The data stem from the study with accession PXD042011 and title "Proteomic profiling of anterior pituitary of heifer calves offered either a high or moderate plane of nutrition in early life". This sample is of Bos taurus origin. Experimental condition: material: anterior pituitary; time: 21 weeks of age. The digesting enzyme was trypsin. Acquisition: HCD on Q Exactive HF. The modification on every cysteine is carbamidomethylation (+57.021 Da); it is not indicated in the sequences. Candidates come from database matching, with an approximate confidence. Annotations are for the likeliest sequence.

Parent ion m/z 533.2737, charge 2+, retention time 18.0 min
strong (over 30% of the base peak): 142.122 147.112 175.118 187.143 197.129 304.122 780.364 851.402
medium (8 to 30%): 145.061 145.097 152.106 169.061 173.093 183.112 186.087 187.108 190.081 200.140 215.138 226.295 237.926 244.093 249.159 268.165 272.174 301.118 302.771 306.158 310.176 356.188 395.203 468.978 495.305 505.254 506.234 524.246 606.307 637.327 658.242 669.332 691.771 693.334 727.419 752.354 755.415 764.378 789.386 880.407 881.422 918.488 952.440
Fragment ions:
175.118 y1
187.143 a2
197.129 b2-H2O
215.138 b2
268.165 b3-H2O
505.254 y4
606.307 y5
693.334 y6
780.364 y7
851.402 y8
Sequences that fit: {"LTASSTCGLR": "99%"}
Modifications: only the fixed ones
Elemental formula: C42H76N14O16S
Monoisotopic mass: 1064.5284 Da
Intensity explained: 32%
Cleavages seen: 6 of 9
Observed mass: 1064.533 Da
Residues the ladder does not order: L1-T2, C7-L9